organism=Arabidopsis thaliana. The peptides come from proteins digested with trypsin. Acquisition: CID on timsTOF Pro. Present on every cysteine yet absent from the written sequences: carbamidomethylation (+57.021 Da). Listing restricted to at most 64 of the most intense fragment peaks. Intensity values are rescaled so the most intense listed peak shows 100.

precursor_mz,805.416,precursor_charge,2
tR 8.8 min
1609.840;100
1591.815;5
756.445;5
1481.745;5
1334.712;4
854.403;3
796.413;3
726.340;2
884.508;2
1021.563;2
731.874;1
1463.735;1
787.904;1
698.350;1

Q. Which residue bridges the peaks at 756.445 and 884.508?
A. The spacing comes out at 128.063. That corresponds to glutamine (Q), residue mass 128.059.

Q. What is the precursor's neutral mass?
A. 1608.817 Da, found by subtracting 1.00728 from the m/z and multiplying the difference by 2.

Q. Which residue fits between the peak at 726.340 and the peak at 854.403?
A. It works out to 128.063, which fits glutamine (Q) (residue mass 128.059).

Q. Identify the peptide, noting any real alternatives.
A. FQGQQHQPEQVRK (prob. 99%)

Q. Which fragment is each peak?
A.
mz,ion
698.350,a6
726.340,b6
756.445,y6
796.413,precursor-18(2+)
854.403,b7
884.508,y7
1021.563,y8
1334.712,y11
1463.735,b12
1609.840,precursor